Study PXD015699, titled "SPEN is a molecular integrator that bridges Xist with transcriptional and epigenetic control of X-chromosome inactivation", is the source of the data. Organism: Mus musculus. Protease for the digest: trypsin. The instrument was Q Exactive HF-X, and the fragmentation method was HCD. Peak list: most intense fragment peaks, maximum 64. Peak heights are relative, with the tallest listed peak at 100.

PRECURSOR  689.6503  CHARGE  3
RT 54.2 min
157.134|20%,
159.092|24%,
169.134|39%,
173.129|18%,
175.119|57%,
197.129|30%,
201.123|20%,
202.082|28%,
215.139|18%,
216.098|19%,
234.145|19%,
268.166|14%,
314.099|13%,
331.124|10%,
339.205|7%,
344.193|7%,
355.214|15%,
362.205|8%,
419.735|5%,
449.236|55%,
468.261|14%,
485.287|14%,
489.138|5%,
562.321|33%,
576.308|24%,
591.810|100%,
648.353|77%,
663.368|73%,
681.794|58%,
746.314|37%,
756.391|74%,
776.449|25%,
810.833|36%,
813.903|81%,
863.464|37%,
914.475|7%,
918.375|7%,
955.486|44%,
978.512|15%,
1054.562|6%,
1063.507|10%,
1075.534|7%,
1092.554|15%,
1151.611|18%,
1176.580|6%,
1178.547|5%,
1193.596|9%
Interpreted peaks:
b2 202.082
y2 234.145
int. TND 331.124
y3-H2O 344.193
y3 362.205
y4 449.236
y5 562.321
y6 663.368
y7 776.449
y9 978.512
y10-NH3 1075.534
y10 1092.554
y11-NH3 1176.580
y11 1193.596
Ranked matches:
#1 NSADDEELTNDSLTLSQSK	0.99
Modifications: none; Monoisotopic mass: 2065.9288 Da; Mass error: +0.2 ppm; Species: Mus musculus